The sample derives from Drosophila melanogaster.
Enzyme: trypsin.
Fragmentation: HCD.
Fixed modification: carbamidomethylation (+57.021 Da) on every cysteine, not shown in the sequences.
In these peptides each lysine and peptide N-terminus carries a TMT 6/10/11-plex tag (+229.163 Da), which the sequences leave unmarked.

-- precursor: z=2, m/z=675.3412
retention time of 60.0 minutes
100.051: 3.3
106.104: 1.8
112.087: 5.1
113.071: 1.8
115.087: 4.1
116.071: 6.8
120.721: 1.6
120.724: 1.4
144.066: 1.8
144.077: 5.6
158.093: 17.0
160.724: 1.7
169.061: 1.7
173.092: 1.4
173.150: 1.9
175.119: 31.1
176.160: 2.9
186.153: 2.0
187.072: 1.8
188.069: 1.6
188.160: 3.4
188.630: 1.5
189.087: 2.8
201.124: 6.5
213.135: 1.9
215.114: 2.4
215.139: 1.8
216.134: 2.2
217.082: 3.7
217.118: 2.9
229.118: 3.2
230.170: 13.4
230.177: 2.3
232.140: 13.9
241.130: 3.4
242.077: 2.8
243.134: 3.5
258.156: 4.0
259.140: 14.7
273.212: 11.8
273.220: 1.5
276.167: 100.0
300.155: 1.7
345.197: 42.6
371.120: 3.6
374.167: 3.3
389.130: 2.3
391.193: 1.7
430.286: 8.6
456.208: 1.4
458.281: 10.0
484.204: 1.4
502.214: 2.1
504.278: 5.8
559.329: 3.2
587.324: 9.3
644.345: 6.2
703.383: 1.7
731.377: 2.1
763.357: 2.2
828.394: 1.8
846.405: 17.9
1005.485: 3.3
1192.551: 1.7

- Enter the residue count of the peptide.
  10 amino acid residues.

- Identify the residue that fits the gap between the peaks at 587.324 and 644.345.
  Here the gap is 57.021, a match for glycine (G) with its residue mass of 57.021.

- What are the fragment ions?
  - imm R-NH3, 112.087
- y1-NH3, 158.093
- int EG-H2O, 169.061
- y1, 175.119
- int EG, 187.072
- int DT-CO, 189.087
- int DI-CO, 201.124
- int IE-CO, 215.139
- int DT, 217.082
- int DI, 229.118
- intact tag, 230.170
- int IE, 243.134
- y2-H2O, 258.156
- y2-NH3, 259.140
- y2, 276.167
- int IEG, 300.155
- b1, 345.197
- y3-NH3, 374.167
- int EGSD, 389.130
- y3, 391.193
- a2, 430.286
- b2, 458.281
- y4, 504.278
- a3, 559.329
- b3, 587.324
- b4, 644.345
- a5, 703.383
- b5, 731.377
- y7, 763.357
- b6-H2O, 828.394
- b6, 846.405
- y9, 1005.485

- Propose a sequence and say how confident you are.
  DIEGSDIDTR, 99%

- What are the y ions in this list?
  y1, y2, y3, y4, y7 and y9.